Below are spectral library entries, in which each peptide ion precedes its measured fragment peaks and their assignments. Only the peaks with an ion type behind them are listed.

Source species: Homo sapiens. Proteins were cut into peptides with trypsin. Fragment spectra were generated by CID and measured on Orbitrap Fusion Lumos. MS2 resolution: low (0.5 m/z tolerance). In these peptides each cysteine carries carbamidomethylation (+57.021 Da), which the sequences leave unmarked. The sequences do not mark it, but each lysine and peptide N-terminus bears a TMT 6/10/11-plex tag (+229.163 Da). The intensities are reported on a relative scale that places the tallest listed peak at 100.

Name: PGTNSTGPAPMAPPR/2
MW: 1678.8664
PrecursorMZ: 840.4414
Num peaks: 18
352.2 22 y3-NH3
369.2 33 y3
599.3 14 b4
668.3 36 y6
686.3 27 b5
759.3 14 a6
787.3 32 b6
831.5 66 parent-H2O 2+
893.5 37 y9
994.5 29 y10
1012.4 47 b9
1081.4 31 y11
1195.5 36 y12
1240.5 28 b11
1283.6 14 a12
1296.5 24 y13
1311.5 100 b12
1353.5 19 y14
Confidence in the match: 99%